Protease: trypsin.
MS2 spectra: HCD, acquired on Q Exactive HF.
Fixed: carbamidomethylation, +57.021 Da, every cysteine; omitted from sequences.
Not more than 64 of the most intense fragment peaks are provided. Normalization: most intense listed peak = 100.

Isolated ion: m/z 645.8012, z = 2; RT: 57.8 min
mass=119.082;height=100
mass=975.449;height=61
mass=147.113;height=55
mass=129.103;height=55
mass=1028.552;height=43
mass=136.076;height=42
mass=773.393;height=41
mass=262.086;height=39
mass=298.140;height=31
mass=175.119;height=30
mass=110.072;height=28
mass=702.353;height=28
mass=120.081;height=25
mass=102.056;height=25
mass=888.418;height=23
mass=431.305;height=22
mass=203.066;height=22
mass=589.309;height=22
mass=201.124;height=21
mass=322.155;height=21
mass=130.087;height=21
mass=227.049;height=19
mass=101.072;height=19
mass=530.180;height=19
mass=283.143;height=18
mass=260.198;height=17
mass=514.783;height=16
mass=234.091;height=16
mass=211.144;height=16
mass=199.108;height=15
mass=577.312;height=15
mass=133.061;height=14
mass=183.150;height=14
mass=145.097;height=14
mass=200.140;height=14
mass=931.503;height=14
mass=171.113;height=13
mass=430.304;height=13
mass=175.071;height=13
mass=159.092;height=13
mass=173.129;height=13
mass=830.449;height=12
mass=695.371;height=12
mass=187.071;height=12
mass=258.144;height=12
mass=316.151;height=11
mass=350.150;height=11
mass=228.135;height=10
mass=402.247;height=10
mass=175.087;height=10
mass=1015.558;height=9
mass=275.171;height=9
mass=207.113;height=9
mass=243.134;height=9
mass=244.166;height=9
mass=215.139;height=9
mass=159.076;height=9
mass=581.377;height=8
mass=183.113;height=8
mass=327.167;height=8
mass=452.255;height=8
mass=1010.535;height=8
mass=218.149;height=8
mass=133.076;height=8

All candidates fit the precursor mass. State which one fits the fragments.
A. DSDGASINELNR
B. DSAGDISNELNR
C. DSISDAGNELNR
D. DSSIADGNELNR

DSISDAGNELNR, labeled C. Matched b and y fragment ions: 3 for A, 3 for B, 8 for C and 5 for D.

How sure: 0.99
Matched peaks:
102.056  immonium E
175.071  a(2)+
175.119  y(1)+
203.066  b(2)+
298.140  b(3)-H2O+
316.151  b(3)+
402.247  y(3)+
702.353  y(6)+
773.393  y(7)+
888.418  y(8)+
975.449  y(9)+